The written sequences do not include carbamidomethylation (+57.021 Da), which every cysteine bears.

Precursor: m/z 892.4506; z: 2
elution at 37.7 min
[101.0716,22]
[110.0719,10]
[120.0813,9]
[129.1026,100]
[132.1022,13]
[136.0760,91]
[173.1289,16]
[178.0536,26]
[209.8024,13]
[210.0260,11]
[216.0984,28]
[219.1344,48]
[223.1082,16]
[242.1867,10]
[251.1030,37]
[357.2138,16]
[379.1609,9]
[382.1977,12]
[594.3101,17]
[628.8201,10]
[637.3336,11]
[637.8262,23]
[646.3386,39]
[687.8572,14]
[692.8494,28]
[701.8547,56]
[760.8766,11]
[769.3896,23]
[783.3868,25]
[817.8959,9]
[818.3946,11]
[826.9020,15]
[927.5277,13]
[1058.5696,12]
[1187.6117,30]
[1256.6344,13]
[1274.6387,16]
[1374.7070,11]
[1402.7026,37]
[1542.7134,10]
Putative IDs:
- KLDVVRSEMESQYSI, probability 99%
Formula: C76H126N20O27S | Calculated monoisotopic mass: 1782.8822 Da | Error: +2.5 ppm | Intensity explained: 69% | Bond coverage: 9 of 14 | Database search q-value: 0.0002 | Residues whose order the peaks leave open: K1-L2, V4-E8
Assignments: 132.1022 (y1) | 219.1344 (y2) | 382.1977 (y3) | 1542.7134 (y13) | 242.1867 (b2) | 357.2138 (b3) | 927.5277 (b8) | 1058.5696 (b9) | 1187.6117 (b10) | 594.3101 (b10^2+) | 1274.6387 (b11) | 637.8262 (b11^2+) | 1402.7026 (b12) | 701.8547 (b12^2+) | 783.3868 (b13^2+) | 826.9020 (b14^2+) | 1256.6344 (b11-H2O) | 628.8201 (b11-H2O^2+) | 692.8494 (b12-H2O^2+) | 817.8959 (b14-H2O^2+) | 818.3946 (b14-NH3^2+) | 1374.7070 (a12) | 216.0984 (SQ internal) | 223.1082 (YS-CO internal) | 251.1030 (YS internal) | 379.1609 (SQY internal) | 101.0716 (imm Q) | 136.0760 (imm Y)

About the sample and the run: The sample analysed here came from Macrostomum lignano. Sample details: strain: DV1; material: tail tissue; extract: deglycosylated. The sample was digested using Lys-N. The peptide ions were fragmented by HCD; the mass spectrometer was Q Exactive.